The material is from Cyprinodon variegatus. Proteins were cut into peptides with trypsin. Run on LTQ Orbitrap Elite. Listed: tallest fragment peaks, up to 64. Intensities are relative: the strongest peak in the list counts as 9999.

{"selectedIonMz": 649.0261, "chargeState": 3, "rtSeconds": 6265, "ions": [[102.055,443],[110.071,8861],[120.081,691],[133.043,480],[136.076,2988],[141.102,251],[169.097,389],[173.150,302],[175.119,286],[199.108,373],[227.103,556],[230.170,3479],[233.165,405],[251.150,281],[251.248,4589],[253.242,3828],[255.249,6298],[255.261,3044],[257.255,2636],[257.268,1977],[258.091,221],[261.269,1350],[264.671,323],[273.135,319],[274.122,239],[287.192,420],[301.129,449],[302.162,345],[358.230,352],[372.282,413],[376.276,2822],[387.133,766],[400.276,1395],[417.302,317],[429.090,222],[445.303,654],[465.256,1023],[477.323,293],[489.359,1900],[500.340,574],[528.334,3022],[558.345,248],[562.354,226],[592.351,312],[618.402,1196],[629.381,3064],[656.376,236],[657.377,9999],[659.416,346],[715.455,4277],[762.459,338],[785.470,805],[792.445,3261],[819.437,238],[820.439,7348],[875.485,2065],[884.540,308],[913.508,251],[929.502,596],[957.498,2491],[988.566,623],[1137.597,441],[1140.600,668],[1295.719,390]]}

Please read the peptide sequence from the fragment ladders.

Neutral mass 1944.056 Da (precursor m/z 649.0261, 3+).

Take water plus a proton (19.018) as the start and read the y series from the C-terminus:
y1 376.276: +357.258 = K(+229.16)
y2 489.359: +113.083 = L/I
y3 618.402: +129.043 = E
y4 715.455: +97.053 = P
y5 875.485: +160.030 = C(+57.02)
y6 988.566: +113.081 = L/I
From the final y ion to the whole peptide (MH+): 956.50 = a stretch that the mass alone does not identify

With a proton (1.007) as the starting point, the b ladder from the N-terminus reads:
b1 287.192: +286.185 = G with the terminal +229.16
b2 400.276: +113.084 = L/I
b3 528.334: +128.058 = Q
b4 657.377: +129.043 = E
b5 820.439: +163.062 = Y
b6 957.498: +137.059 = H

Spectrum assigned to [TMT6plex]-GLQEYHIC[Carbamidomethyl]PELK[TMT6plex] (calc. 1944.054 Da). Caveat: nothing in these steps tells L from I.

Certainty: 0.99
Fragment ions: 102.055: imm(E) | 110.071: imm(H) | 133.043: imm(C(cam)) | 136.076: imm(Y) | 199.108: int. PE-28 | 227.103: int. PE | 230.170: intact tag | 251.150: int. HI | 258.091: int. C[Carbamidomethyl]P | 273.135: int. YH-28 | 274.122: int. IC[Carbamidomethyl] | 287.192: b(1) | 301.129: int. YH | 358.230: y(4)^2 | 372.282: a(2) | 376.276: y(1) | 387.133: int. C[Carbamidomethyl]PE | 400.276: b(2) | 489.359: y(2) | 500.340: a(3) | 528.334: b(3) | 618.402: y(3) | 629.381: a(4) | 657.377: b(4) | 715.455: y(4) | 792.445: a(5) | 820.439: b(5) | 875.485: y(5) | 929.502: a(6) | 957.498: b(6) | 988.566: y(6)